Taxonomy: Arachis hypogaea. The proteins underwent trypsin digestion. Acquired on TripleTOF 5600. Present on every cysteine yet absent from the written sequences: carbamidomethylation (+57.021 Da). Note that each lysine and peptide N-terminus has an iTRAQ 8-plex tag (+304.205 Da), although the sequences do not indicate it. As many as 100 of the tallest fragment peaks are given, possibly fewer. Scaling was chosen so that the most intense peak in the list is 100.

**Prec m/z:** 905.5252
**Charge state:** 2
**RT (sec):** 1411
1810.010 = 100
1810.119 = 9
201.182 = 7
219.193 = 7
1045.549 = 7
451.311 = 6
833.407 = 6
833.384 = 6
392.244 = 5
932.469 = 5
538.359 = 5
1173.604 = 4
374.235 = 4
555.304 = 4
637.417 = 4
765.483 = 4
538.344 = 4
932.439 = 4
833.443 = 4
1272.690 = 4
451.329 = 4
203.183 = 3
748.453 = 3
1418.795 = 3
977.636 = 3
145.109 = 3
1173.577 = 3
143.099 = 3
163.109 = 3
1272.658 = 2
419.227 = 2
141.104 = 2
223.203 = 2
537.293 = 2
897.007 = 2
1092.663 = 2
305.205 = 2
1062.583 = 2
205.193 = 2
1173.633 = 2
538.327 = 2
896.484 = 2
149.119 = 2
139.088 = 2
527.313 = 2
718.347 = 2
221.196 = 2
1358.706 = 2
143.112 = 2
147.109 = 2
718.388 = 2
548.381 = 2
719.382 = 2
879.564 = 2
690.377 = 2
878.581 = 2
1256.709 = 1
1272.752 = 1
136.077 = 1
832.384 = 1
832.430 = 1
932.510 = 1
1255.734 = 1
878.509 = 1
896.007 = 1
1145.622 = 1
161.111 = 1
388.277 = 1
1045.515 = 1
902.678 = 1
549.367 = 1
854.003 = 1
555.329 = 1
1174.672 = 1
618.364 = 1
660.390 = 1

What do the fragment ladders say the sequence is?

At charge 2+, a precursor m/z of 905.5252 gives a neutral mass of 1809.036 Da.

y series, reading in from the C-terminus, initial value water plus a proton (19.018):
y1 451.311: +432.293 = K(+304.21)
y2 538.344: +87.033 = S
y3 637.417: +99.073 = V
y4 765.483: +128.066 = Q
y6 977.636: +212.153 = a gap that may be L/I + V (this step gives no order)
y7 1092.663: +115.027 = D
y8 1255.734: +163.071 = Y
y9 1418.795: +163.061 = Y
The whole peptide (MH+) lies 391.25 above the last y ion, matching S with the terminal +304.21

b series read N-terminus first; origin at a proton (1.007):
b1 392.244: +391.237 = S with the terminal +304.21
b2 555.304: +163.060 = Y
b4 833.407: +278.103 = a gap that may be D + Y, or F + M (this step gives no order)
b5 932.469: +99.062 = V
b6 1045.549: +113.080 = L/I
b7 1173.604: +128.055 = Q
b8 1272.690: +99.086 = V
Going from the last b ion to the whole peptide (MH+ minus water): 519.34 = a gap that may be K(+304.21) + S (this step gives no order)

Sequence matched: SYYDVLQVSK (theoretical mass 1809.013 Da). The ladders do not distinguish L from I.

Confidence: 0.99
Peak identities: y1 at 451.31, y2 at 538.34, y3 at 637.42, y4 at 765.48, y6 at 977.64, y7 at 1092.66, y8 at 1255.73, y9 at 1418.80, b1 at 392.24, b2 at 555.30, b4 at 833.41, b5 at 932.47, b6 at 1045.55, b7 at 1173.60, b8 at 1272.69, y4-NH3 at 748.45, y7-NH3++ at 538.33, b2-H2O at 537.29, a2 at 527.31, a3 at 690.38, a7 at 1145.62, precursor-NH3++ at 897.01, immonium Y at 136.08